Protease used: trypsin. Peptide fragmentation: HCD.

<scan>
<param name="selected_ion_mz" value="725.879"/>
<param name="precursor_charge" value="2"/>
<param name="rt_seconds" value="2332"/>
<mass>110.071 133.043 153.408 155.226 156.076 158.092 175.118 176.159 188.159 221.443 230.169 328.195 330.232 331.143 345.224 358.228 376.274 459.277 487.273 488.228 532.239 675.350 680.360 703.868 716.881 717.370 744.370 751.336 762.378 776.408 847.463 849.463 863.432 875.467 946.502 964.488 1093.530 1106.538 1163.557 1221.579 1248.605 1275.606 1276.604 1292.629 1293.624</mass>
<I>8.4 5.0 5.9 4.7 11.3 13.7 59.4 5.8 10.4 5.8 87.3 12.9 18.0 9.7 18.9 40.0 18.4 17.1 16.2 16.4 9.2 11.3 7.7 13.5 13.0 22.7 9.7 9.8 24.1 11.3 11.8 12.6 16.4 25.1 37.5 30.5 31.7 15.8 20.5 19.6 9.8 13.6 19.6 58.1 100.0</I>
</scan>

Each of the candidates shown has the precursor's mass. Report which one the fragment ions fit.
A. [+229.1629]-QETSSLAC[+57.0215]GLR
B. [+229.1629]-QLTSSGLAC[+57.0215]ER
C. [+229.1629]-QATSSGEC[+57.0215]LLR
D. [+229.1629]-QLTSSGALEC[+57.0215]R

A, i.e. [+229.1629]-QETSSLAC[+57.0215]GLR. Series b and y, matched ions: 14 for A, 3 for B, 4 for C and 3 for D.

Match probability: 0.99
Ion assignments: imm. C(cam) at 133.04, y1-17 at 158.09, y1 at 175.12, cleaved tag at 230.17, y3-17 at 328.20, a1 at 330.23, C[+57.0215]GL internal at 331.14, y3 at 345.22, b1 at 358.23, a2 at 459.28, b2 at 487.27, y4-17 at 488.23, b4 at 675.35, precursor-18^2+ at 716.88, precursor-17^2+ at 717.37, b5-18 at 744.37, b5 at 762.38, y7 at 776.41, y8 at 863.43, b6 at 875.47, b7 at 946.50, y9 at 964.49, y10 at 1093.53, b8 at 1106.54, b9 at 1163.56